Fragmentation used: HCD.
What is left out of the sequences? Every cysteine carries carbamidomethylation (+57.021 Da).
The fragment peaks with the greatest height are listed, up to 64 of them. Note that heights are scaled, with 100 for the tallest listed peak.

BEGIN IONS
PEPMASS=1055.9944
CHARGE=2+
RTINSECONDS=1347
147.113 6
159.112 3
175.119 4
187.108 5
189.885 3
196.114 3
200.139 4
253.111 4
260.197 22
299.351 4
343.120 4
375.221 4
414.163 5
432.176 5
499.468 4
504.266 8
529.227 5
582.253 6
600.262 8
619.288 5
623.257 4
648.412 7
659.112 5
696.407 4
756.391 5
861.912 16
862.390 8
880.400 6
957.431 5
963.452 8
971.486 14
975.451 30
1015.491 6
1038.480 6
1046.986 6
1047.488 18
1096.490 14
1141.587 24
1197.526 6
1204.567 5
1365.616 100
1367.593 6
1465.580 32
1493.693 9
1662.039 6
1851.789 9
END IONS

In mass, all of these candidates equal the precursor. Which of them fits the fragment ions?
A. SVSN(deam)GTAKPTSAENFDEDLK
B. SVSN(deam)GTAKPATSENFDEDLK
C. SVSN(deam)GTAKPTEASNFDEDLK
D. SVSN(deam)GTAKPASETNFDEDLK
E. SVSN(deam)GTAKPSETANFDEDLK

Best fit: B

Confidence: 99%
Explained peaks: 147.113 is y1 | 159.112 is a2 | 187.108 is b2 | 200.139 is int AK | 260.197 is y2 | 375.221 is y3 | 504.266 is y4 | 529.227 is b6-H2O | 600.262 is b7-H2O | 619.288 is y5 | 861.912 is y16 2+ | 862.390 is y7-H2O | 880.400 is y7 | 1015.491 is b11 | 1046.986 is prec-H2O 2+ | 1047.488 is prec-NH3 2+ | 1096.490 is y9 | 1197.526 is y10 | 1365.616 is y12 | 1493.693 is y13 | 1851.789 is b18